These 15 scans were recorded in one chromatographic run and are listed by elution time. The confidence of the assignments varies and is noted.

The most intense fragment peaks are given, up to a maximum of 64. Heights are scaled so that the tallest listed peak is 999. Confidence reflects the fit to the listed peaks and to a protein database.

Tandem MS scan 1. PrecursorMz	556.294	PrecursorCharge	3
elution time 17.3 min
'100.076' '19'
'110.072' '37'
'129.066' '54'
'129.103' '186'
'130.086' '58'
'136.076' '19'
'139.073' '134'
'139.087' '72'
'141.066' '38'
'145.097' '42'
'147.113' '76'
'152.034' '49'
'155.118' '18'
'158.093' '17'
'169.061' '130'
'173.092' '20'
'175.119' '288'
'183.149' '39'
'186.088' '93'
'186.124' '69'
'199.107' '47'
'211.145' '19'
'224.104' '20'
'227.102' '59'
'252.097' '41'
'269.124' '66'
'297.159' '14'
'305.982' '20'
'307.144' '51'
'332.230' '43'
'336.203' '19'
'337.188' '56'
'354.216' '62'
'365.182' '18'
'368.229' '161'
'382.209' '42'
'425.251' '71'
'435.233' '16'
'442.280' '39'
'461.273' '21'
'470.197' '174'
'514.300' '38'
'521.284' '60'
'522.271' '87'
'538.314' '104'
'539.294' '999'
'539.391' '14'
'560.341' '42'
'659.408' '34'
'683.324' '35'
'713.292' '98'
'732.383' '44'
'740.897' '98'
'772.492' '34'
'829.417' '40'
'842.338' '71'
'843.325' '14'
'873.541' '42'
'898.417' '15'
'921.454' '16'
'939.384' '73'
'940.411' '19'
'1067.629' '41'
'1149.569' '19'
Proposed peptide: GQGGNNAGHTLVVEGKK at M+1 [99%]
Intensity explained: 22%
Bond coverage: 9 of 16
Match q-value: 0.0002
Ion assignments:
110.072  immonium H
129.103  y(1)-H2O
130.086  y(1)-NH3
147.113  y(1)
158.093  a(2)
169.061  b(2)-NH3
186.088  b(2)
332.230  y(3)
461.273  y(4)
560.341  y(5)
659.408  y(6)
732.383  y(15)-NH3^2+
740.897  y(15)^2+
772.492  y(7)
873.541  y(8)
1067.629  y(10)

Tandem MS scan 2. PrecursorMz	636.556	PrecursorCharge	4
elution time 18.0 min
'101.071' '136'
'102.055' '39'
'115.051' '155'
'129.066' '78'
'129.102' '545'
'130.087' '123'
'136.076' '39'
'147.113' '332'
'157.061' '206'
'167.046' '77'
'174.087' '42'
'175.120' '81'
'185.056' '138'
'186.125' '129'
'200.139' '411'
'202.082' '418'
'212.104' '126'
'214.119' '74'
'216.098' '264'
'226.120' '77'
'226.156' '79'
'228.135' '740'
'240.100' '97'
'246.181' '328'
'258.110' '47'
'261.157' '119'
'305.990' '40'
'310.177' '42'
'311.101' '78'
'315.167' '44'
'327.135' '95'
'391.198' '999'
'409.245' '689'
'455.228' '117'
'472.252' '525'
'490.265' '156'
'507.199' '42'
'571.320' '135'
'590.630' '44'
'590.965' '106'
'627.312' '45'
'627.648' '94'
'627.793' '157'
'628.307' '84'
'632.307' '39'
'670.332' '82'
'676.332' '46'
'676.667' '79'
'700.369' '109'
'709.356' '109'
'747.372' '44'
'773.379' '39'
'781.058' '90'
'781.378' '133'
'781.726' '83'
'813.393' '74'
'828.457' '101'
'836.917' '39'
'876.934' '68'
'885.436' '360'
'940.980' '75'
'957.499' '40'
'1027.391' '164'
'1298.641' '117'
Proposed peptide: SNTNVEQPKEENNTEKEVPNNK at M+1 [95%]
Intensity explained: 38%
Bond coverage: 13 of 21
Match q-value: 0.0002
Ion assignments:
101.071  immonium Q
102.055  immonium E
129.102  y(1)-H2O
130.087  y(1)-NH3
147.113  y(1)
174.087  a(2)
185.056  b(2)-NH3
202.082  b(2)
261.157  y(2)
315.167  int TNV
455.228  y(4)-NH3
472.252  y(4)
571.320  y(5)
590.630  y(15)^3+
590.965  y(15)^3+ iso1
676.332  y(17)^3+
676.667  y(17)^3+ iso1
700.369  y(6)
709.356  y(18)^3+
747.372  y(19)^3+
781.058  y(20)^3+
828.457  y(7)
836.917  y(14)^2+
876.934  y(15)-NH3^2+
885.436  y(15)^2+
957.499  y(8)

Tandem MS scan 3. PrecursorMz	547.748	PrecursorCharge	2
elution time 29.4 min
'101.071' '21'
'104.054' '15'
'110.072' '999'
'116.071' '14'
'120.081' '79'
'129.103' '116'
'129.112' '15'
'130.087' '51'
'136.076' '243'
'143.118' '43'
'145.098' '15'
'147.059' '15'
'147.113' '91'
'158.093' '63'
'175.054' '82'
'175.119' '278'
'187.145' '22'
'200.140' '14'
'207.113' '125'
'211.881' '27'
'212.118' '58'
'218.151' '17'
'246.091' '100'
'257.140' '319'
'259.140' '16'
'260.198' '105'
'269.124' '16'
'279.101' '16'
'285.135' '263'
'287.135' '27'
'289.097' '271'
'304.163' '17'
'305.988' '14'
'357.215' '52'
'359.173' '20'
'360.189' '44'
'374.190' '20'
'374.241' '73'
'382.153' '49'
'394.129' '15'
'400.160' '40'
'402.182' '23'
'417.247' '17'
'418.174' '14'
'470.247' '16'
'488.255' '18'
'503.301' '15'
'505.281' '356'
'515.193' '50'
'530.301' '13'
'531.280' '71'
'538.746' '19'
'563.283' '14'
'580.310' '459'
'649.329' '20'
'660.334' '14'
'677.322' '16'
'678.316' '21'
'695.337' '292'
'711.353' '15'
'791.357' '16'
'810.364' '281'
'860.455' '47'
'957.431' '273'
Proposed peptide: HFDN[+0.9840]YIER [99%]
Intensity explained: 64%
Bond coverage: 7 of 7
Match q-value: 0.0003
Ion assignments:
110.072  immonium H
120.081  immonium F
129.112  immonium R
136.076  immonium Y
158.093  y(1)-NH3
175.119  y(1)
257.140  a(2)
285.135  b(2)
287.135  y(2)-NH3
304.163  y(2)
382.153  b(3)-H2O
400.160  b(3)
417.247  y(3)
515.193  b(4)
538.746  prec-H2O^2+
563.283  y(4)-NH3
580.310  y(4)
677.322  y(5)-H2O
678.316  y(5)-NH3
695.337  y(5)
810.364  y(6)
957.431  y(7)

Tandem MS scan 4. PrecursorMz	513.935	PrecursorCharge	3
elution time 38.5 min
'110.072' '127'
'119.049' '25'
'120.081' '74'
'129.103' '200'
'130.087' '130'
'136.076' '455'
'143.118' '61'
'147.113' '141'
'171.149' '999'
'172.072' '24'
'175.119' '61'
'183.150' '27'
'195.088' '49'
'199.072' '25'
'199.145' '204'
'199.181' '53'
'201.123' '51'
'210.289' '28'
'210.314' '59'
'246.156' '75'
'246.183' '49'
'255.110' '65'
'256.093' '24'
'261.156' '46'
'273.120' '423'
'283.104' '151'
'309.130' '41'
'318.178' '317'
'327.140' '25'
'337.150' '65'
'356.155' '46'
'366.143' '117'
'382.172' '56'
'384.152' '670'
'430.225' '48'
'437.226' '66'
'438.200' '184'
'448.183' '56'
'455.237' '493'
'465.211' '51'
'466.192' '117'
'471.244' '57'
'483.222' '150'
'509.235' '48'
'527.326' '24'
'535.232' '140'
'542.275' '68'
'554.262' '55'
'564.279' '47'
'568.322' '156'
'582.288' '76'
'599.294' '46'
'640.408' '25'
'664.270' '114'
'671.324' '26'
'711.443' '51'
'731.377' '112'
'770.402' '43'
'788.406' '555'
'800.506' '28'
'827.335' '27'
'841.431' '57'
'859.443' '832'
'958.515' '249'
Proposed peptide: VVTN[-17.0265]GQVAGYIHGGGK [65%] or VVTNGQ[-17.0265]VAGYIHGGGK [10%] or something unlisted [25%]
Ion assignments under the best match:
110.072  immonium H
129.103  y(1)-H2O
130.087  y(1)-NH3
136.076  immonium Y
147.113  y(1)
171.149  a(2)
172.072  int GGG
195.088  int HG
199.072  int TN[-17.0265]
199.145  b(2)
201.123  int VT
256.093  int TN[-17.0265]G
261.156  y(3)
283.104  int N[-17.0265]GQ
309.130  int HGGG
318.178  y(4)
382.172  int N[-17.0265]GQV
384.152  int TN[-17.0265]GQ
430.225  y(9)^2+
455.237  y(5)
471.244  y(10)-NH3^2+
564.279  b(6)-H2O
568.322  y(6)
582.288  b(6)
731.377  y(7)
770.402  prec^2+
788.406  y(8)
859.443  y(9)
958.515  y(10)

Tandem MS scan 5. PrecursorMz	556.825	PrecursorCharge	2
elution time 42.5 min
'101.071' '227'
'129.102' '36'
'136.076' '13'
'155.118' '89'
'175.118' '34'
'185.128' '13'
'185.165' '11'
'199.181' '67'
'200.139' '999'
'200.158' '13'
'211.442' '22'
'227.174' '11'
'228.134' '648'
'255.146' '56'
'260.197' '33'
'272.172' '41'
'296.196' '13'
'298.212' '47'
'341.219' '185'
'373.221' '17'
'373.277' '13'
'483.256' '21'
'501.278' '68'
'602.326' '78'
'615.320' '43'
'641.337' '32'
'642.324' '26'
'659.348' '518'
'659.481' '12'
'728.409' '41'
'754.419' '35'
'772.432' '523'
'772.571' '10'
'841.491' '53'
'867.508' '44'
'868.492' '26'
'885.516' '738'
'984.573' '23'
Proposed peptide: [+57.0215]-AVIIGTGATPR [70%] or something unlisted [30%]
Ion assignments:
101.071  a(1)
175.118  y(1)
199.181  int II-CO
200.139  a(2)
227.174  int II
228.134  b(2)
255.146  y(2)-NH3
272.172  y(2)
341.219  b(3)
373.221  y(3)
501.278  y(5)
602.326  y(6)
641.337  y(7)-H2O
642.324  y(7)-NH3
659.348  y(7)
754.419  y(8)-H2O
772.432  y(8)
867.508  y(9)-H2O
868.492  y(9)-NH3
885.516  y(9)

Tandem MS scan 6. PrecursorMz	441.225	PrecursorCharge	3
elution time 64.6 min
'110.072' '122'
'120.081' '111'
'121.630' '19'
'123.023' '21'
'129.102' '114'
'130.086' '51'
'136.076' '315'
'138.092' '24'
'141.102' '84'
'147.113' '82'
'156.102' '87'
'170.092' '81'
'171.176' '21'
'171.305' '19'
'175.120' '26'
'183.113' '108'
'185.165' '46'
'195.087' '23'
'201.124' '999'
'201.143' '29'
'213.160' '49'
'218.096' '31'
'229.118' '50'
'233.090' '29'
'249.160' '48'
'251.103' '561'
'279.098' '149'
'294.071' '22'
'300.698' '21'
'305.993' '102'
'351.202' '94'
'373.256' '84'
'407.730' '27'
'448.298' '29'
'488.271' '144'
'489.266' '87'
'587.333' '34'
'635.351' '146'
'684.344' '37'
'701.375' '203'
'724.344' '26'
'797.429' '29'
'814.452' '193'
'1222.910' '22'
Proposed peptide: DLDYLNVHGFK at M+1 [99%]
Intensity explained: 75%
Bond coverage: 8 of 10
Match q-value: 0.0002
Ion assignments:
110.072  immonium H
120.081  immonium F
129.102  y(1)-H2O
130.086  y(1)-NH3
136.076  immonium Y
147.113  y(1)
195.087  int HG
201.124  a(2)
229.118  b(2)
251.103  int DY-CO
279.098  int DY
351.202  y(3)
407.730  y(7)^2+
488.271  y(4)
489.266  y(8)^2+
587.333  y(5)
684.344  y(6)-NH3
701.375  y(6)
797.429  y(7)-NH3
814.452  y(7)

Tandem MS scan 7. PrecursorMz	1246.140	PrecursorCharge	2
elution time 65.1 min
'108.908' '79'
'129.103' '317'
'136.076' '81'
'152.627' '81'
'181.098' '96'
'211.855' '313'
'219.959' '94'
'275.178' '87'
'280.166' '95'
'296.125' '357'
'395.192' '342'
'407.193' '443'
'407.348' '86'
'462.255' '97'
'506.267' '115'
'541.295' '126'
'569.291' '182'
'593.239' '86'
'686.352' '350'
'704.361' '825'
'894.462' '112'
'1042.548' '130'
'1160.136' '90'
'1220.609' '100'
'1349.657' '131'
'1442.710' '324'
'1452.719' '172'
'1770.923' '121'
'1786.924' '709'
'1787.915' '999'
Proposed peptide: YKDPTVPINIENTSTQNLDVTK at M+1 [60%] or something unlisted [40%]
Ion assignments:
129.103  y(1)-H2O
136.076  immonium Y
407.193  b(3)
462.255  y(4)
686.352  b(6)-H2O
704.361  b(6)
1042.548  y(19)^2+
1220.609  y(11)
1349.657  y(12)
1786.924  y(16)
1787.915  y(16) iso1

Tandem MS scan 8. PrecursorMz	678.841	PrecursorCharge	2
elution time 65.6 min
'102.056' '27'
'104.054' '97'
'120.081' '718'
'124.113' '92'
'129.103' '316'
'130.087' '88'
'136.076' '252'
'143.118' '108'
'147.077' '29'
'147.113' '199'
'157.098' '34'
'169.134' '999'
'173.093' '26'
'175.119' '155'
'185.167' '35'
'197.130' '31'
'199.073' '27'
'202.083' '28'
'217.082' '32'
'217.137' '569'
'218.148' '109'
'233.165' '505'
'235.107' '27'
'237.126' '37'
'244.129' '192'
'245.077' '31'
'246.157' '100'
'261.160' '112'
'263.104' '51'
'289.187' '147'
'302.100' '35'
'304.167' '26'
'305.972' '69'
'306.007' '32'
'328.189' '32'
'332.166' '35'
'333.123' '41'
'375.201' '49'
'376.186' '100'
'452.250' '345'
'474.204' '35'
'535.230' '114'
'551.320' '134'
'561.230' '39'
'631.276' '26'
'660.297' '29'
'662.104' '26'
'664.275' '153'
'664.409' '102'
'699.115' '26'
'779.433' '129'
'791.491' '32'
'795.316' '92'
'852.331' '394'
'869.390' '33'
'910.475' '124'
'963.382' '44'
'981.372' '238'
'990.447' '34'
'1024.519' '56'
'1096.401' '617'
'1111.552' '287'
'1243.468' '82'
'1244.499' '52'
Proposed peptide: LMSNMDLVYAAK at M+1 [99%]
Intensity explained: 35%
Bond coverage: 10 of 11
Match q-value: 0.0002
Ion assignments:
104.054  immonium M
129.103  y(1)-H2O
130.087  y(1)-NH3
136.076  immonium Y
147.113  y(1)
217.137  a(2)
218.148  y(2)
289.187  y(3)
304.167  a(3)
328.189  int DLV
332.166  b(3)
333.123  int MSN
452.250  y(4)
474.204  int NMDL
551.320  y(5)
664.409  y(6)
779.433  y(7)
910.475  y(8)
1024.519  y(9)
1111.552  y(10)

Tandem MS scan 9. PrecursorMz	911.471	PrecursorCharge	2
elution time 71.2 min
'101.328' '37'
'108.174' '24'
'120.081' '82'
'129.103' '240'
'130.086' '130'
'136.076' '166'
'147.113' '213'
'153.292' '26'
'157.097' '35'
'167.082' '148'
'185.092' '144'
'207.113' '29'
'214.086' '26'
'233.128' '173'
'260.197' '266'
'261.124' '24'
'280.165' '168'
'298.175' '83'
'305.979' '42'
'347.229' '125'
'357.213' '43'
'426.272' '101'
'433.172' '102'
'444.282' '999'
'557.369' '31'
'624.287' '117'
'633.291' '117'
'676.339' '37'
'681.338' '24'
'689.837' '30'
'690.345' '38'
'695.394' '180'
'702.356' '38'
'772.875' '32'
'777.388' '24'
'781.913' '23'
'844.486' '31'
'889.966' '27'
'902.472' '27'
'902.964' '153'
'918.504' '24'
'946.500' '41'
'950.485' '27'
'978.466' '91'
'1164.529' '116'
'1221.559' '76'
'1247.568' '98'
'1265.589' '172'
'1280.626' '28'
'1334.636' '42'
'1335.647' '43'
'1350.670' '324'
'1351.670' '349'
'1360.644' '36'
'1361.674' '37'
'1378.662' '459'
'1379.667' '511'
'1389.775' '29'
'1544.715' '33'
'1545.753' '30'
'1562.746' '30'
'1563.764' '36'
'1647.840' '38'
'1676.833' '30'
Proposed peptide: PYGDLRFEGETLPSLK [99%]
Intensity explained: 87%
Bond coverage: 10 of 15
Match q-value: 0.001
Ion assignments:
120.081  immonium F
129.103  y(1)-H2O
130.086  y(1)-NH3
136.076  immonium Y
147.113  y(1)
157.097  int PS-CO
167.082  int PS-H2O
185.092  int PS
233.128  a(2)
260.197  y(2)
261.124  b(2)
280.165  int LPS-H2O
298.175  int LPS
347.229  y(3)
426.272  y(4)-H2O
433.172  b(4)
444.282  y(4)
557.369  y(5)
624.287  b(11)-H2O^2+
633.291  b(11)^2+
689.837  b(12)^2+
695.394  y(12)^2+
702.356  b(6)
772.875  b(14)-H2O^2+
844.486  y(8)
902.472  prec-H2O^2+
902.964  prec-NH3^2+
978.466  b(8)
1164.529  b(10)
1247.568  b(11)-H2O
1265.589  b(11)
1350.670  a(12)
1351.670  a(12) iso1
1360.644  b(12)-H2O
1378.662  b(12)
1379.667  b(12) iso1
1389.775  y(12)
1562.746  b(14)

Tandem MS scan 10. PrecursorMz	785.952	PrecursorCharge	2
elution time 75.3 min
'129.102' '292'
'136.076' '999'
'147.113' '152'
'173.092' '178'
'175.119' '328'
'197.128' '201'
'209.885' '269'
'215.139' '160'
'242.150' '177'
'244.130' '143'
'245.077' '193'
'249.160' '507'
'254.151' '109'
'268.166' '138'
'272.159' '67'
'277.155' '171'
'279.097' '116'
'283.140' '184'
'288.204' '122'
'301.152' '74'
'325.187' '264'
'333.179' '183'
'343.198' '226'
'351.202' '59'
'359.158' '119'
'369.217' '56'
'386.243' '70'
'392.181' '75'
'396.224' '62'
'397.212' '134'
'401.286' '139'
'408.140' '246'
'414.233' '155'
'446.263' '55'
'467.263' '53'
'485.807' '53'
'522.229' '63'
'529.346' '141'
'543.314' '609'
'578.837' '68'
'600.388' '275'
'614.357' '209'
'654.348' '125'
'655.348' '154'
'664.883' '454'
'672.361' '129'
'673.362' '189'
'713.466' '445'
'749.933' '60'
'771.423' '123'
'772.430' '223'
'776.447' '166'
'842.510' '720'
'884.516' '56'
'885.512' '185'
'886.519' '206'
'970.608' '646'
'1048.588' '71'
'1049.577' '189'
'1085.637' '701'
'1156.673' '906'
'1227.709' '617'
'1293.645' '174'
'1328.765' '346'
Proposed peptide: AGITAADKEIAQLLR at M+1 [99%]
Intensity explained: 61%
Bond coverage: 13 of 14
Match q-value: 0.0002
Ion assignments:
173.092  int TA
175.119  y(1)
197.128  int IT-H2O
215.139  int IT
242.150  b(3)
244.130  int DK
254.151  int GIT-H2O
272.159  int GIT
288.204  y(2)
325.187  b(4)-H2O
343.198  b(4)
359.158  int TAAD
386.243  a(5)
396.224  b(5)-H2O
401.286  y(3)
414.233  b(5)
467.263  b(6)-H2O
485.807  y(8)^2+
529.346  y(4)
543.314  y(9)^2+
578.837  y(10)^2+
600.388  y(5)
614.357  y(11)^2+
664.883  y(12)^2+
713.466  y(6)
749.933  y(14)^2+
776.447  prec-H2O^2+
842.510  y(7)
970.608  y(8)
1085.637  y(9)
1156.673  y(10)
1227.709  y(11)
1328.765  y(12)

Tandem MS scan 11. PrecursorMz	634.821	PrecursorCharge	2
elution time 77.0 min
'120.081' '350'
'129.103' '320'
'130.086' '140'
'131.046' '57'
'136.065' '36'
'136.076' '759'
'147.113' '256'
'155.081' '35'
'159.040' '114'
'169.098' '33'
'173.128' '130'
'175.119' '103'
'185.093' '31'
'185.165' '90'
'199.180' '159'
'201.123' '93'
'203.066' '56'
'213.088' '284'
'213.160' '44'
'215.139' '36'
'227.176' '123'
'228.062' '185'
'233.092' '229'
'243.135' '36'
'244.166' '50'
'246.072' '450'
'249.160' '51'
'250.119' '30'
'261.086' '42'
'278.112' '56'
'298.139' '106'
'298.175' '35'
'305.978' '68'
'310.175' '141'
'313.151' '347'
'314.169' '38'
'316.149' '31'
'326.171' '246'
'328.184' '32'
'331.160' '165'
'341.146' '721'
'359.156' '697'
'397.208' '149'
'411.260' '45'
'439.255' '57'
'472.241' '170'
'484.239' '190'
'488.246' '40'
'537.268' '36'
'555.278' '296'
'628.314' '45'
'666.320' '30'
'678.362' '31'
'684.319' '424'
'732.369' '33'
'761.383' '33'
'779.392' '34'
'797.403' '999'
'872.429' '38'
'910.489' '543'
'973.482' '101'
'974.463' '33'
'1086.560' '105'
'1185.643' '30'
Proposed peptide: [+43.0058]-DSLIIEASSYK [90%]
Intensity explained: 72%
Bond coverage: 10 of 10
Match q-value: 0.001
Ion assignments:
129.103  y(1)-H2O
130.086  y(1)-NH3
131.046  a(1)
136.076  immonium Y
147.113  y(1)
159.040  b(1)
173.128  int SL-CO
199.180  int LI-CO
201.123  int SL
215.139  int IE-CO
227.176  int LI
228.062  b(2)-H2O
243.135  int IE
246.072  b(2)
310.175  y(2)
314.169  int IEA
331.160  a(3)
341.146  b(3)-H2O
359.156  b(3)
397.208  y(3)
472.241  b(4)
484.239  y(4)
537.268  y(5)-H2O
555.278  y(5)
684.319  y(6)
779.392  y(7)-H2O
797.403  y(7)
872.429  b(8)
910.489  y(8)

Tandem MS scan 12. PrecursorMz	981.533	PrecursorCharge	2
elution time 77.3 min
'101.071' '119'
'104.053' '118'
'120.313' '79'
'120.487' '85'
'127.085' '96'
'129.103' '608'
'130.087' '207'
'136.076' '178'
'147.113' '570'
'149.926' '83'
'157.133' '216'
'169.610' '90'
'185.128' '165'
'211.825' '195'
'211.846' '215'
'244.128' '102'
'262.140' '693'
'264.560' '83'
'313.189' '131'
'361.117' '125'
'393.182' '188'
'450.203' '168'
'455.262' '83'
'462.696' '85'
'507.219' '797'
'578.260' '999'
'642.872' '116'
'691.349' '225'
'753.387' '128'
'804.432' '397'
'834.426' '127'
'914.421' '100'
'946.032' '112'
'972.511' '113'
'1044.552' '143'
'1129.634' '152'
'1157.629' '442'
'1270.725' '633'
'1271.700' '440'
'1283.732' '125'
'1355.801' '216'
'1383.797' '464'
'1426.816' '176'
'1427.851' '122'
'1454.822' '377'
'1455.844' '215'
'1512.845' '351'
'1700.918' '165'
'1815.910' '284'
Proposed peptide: AIQSYDRPIILIAGGMDK at M+1 [99%]
Intensity explained: 74%
Bond coverage: 13 of 17
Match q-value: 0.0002
Ion assignments:
101.071  immonium Q
104.053  immonium M
129.103  y(1)-H2O
130.087  y(1)-NH3
136.076  immonium Y
147.113  y(1)
157.133  a(2)
185.128  b(2)
244.128  y(2)-H2O
262.140  y(2)
313.189  b(3)
361.117  int GGMD
393.182  y(3)
450.203  y(4)
507.219  y(5)
578.260  y(6)
691.349  y(7)
804.432  y(8)
834.426  b(7)
914.421  b(8)-NH3
972.511  prec-NH3^2+
1044.552  b(9)
1129.634  a(10)
1157.629  b(10)
1270.725  b(11)
1283.732  y(12)
1355.801  a(12)
1383.797  b(12)
1454.822  b(13)

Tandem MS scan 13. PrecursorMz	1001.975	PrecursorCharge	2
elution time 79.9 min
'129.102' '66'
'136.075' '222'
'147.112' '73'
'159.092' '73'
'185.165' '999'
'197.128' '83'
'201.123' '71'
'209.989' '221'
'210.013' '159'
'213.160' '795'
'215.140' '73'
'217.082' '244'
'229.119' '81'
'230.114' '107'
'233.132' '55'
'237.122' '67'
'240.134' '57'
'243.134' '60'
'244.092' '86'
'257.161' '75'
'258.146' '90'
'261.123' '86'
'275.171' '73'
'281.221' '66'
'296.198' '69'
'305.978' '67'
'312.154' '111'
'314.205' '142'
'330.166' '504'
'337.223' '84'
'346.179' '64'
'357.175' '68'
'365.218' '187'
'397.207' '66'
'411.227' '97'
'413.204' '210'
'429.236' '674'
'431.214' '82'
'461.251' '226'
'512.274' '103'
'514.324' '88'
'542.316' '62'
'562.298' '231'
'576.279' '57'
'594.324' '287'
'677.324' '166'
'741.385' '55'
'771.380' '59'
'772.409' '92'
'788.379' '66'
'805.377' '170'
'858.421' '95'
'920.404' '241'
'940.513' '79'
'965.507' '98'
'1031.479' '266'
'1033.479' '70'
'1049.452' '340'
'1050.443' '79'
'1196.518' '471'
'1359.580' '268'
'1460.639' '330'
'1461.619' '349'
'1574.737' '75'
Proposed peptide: VITDITYFEDQDTWQK at M+1 [99%]
Intensity explained: 68%
Bond coverage: 14 of 15
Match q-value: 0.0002
Ion assignments:
129.102  y(1)-H2O
136.075  immonium Y
147.112  y(1)
159.092  immonium W
185.165  a(2)
197.128  int IT-H2O
201.123  int DI-CO
213.160  b(2)
215.140  int IT
217.082  int TD
229.119  int DI
244.092  int DQ
257.161  y(2)-H2O
258.146  y(2)-NH3
275.171  y(2)
296.198  b(3)-H2O
312.154  int ITD-H2O
314.205  b(3)
330.166  int ITD
411.227  b(4)-H2O
429.236  b(4)
431.214  int TDIT
461.251  y(3)
514.324  a(5)
542.316  b(5)
562.298  y(4)
677.324  y(5)
805.377  y(6)
920.404  y(7)
1049.452  y(8)
1196.518  y(9)
1359.580  y(10)
1460.639  y(11)

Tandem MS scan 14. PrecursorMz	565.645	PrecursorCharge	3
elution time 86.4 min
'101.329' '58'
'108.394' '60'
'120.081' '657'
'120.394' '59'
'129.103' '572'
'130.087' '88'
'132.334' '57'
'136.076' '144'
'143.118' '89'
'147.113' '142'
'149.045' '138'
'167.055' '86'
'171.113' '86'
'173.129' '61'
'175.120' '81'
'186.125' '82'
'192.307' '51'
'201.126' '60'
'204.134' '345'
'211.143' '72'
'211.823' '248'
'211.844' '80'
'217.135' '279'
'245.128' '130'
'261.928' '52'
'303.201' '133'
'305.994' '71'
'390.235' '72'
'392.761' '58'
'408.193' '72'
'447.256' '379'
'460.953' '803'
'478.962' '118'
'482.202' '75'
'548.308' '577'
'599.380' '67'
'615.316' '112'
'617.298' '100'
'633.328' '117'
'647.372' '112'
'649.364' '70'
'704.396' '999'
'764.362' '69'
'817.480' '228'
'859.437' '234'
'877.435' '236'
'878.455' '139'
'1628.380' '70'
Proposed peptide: EKFDIPFIGVTGSVGK at M+1 [99%]
Intensity explained: 66%
Bond coverage: 10 of 15
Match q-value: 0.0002
Ion assignments:
120.081  immonium F
129.103  y(1)-H2O
130.087  y(1)-NH3
143.118  int IG-CO
147.113  y(1)
171.113  int IG
186.125  y(2)-H2O
204.134  y(2)
211.143  int IP
217.135  int PF-CO
245.128  int PF
303.201  y(3)
390.235  y(4)
447.256  y(5)
548.308  y(6)
615.316  b(5)-H2O
633.328  b(5)
647.372  y(7)
704.396  y(8)
817.480  y(9)
859.437  b(7)-H2O
877.435  b(7)

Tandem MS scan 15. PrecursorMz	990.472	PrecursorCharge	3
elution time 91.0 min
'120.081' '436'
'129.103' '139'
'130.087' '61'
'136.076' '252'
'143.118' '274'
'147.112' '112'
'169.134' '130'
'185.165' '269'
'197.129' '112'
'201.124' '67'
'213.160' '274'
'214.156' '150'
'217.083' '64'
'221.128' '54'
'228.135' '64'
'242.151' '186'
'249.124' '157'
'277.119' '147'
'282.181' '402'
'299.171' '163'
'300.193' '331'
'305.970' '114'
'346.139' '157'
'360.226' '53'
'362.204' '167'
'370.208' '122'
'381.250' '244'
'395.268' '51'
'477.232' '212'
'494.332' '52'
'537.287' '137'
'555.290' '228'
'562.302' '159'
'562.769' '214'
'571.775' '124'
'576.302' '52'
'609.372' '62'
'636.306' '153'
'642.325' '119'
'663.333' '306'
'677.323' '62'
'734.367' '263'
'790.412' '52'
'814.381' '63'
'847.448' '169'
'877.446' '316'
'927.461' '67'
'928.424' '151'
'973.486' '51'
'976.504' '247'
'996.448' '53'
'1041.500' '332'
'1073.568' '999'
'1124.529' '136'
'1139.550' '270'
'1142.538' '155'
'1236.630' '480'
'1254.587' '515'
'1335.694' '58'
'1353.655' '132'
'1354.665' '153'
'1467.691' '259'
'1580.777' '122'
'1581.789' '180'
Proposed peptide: [+57.0215]-IAGANASGDNLTFESEVYPVSLDAMNVK [40%] or something unlisted [60%]
Ion assignments:
120.081  immonium F
129.103  y(1)-H2O
130.087  y(1)-NH3
136.076  immonium Y
143.118  a(1)
147.112  y(1)
169.134  int PV-CO
197.129  int PV
201.124  int SL
214.156  a(2)
217.083  int ES
221.128  int TF-CO
228.135  int NL
242.151  b(2)
249.124  int TF
277.119  int FE
282.181  int VSL-H2O
299.171  b(3)
300.193  int VSL
360.226  y(3)
370.208  b(4)
537.287  y(10)^2+
555.290  b(6)
562.302  y(5)
642.325  b(7)
677.323  y(6)
790.412  y(7)
814.381  b(9)
877.446  y(8)
928.424  b(10)
976.504  y(9)
1041.500  b(11)
1073.568  y(10)
1124.529  b(12)-H2O
1142.538  b(12)
1236.630  y(11)
1335.694  y(12)

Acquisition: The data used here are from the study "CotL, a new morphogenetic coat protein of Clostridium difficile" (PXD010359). Sampled organism(s): Clostridioides difficile 630. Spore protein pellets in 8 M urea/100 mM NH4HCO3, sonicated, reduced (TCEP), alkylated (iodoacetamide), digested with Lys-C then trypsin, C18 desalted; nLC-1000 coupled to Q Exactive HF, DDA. Sample conditions: strain: 630; material: spores; extract: total spore proteins, urea 8 M. Proteins were cut into peptides with trypsin. Precursors were fragmented using HCD; instrument: Q Exactive HF.